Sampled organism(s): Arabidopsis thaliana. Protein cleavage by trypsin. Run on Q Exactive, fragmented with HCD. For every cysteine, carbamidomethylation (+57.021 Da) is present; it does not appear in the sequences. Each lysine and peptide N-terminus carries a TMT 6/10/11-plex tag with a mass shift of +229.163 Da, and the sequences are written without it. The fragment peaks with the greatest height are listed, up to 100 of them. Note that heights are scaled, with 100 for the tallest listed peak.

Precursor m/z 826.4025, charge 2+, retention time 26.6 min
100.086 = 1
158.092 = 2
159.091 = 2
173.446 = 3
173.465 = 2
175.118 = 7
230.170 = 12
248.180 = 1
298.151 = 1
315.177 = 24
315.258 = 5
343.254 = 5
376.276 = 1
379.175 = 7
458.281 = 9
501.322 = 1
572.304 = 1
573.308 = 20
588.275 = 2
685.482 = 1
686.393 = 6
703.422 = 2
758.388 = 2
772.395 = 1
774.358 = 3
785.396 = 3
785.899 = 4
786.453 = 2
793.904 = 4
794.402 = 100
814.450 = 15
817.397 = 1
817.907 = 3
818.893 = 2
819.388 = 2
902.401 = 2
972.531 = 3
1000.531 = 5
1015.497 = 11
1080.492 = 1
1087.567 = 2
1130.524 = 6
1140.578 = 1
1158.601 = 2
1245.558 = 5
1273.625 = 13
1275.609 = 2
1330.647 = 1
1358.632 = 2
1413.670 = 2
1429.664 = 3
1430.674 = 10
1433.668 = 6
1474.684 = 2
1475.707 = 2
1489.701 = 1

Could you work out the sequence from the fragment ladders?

Converting the precursor at m/z 826.4025 (2+) to neutral mass gives 1650.790 Da.

From a start of one proton (1.007), the b ions read from the N-terminal end:
b1 343.254: +342.247 = L/I with the terminal +229.16
b2 458.281: +115.027 = D
b3 573.308: +115.027 = D
b4 686.393: +113.085 = L/I
b5 814.450: +128.057 = Q
b6 1000.531: +186.081 = W
b7 1087.567: +87.036 = S
b8 1158.601: +71.034 = A
b9 1273.625: +115.024 = D
b10 1330.647: +57.022 = G
Going from the last b ion to the whole peptide (MH+ minus water): 303.14 = a gap (could be M(+15.99) + R, in either order)

Together the steps give LDDLQWSADG[303.14], with each open stretch written as its mass. I and L are not distinguished.

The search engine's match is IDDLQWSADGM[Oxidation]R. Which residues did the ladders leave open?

303.14 = M[Oxidation]R (calculated 303.137)
Total: 1650.787 Da calculated, 1650.790 Da from the precursor.

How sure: 99%
Marked peaks: 158.092 y1-NH3, 159.091 imm(W), 175.118 y1, 230.170 tag ion, 315.177 y3-CH4SO, 315.258 a1, 343.254 b1, 379.175 y3, 458.281 b2, 573.308 b3, 588.275 y6-CH4SO, 686.393 b4, 774.358 y7-CH4SO, 786.453 a5, 794.402 precursor-CH4SO++, 814.450 b5, 817.397 precursor-H2O++, 972.531 a6, 1000.531 b6, 1015.497 y9-CH4SO, 1087.567 b7, 1130.524 y10-CH4SO, 1140.578 b8-H2O, 1158.601 b8, 1273.625 b9, 1330.647 b10